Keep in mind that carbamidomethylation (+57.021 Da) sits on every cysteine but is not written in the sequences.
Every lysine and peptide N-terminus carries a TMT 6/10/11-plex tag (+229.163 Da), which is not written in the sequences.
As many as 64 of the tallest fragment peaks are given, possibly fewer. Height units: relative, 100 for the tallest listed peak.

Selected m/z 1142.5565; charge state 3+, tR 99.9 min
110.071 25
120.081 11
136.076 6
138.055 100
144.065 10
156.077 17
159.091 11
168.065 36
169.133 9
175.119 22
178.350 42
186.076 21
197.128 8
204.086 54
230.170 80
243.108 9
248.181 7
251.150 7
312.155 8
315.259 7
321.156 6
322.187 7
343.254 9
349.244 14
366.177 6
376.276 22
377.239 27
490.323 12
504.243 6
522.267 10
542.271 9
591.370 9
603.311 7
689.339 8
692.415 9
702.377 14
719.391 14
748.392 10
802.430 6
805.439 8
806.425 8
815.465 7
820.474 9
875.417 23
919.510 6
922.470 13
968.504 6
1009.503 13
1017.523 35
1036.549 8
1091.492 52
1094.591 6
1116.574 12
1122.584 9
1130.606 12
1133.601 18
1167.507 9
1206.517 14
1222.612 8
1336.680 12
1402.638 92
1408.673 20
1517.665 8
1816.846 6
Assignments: 230.170: intact tag, 1017.523: b7, 110.071: immonium H, 175.119: y1, 702.377: b4, 1009.503: b15++, 1130.606: b8, 120.081: immonium F, 748.392: b11++, 522.267: y4, 1167.507: y10, 815.465: b5, 603.311: b3, 322.187: y2, 136.076: immonium Y, 504.243: b2
Candidate: NCVVLSDIHIDIMDYIQPATCTDAEFR - 0.90
PTMs: only the fixed ones; Chemical formula: C145[13C]4H234N37[15N]O48S3; Precursor error: +5.0 ppm; Bond coverage: 12 of 26; Precursor neutral mass: 3424.648 Da

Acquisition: The study's record names Homo sapiens and Mus musculus. Conditions of this sample: material: patient-derived xenograft tumor; clinical group: ER-positive breast cancer; fraction: 04. Digestion enzyme: trypsin. Instrument: LTQ Orbitrap, HCD.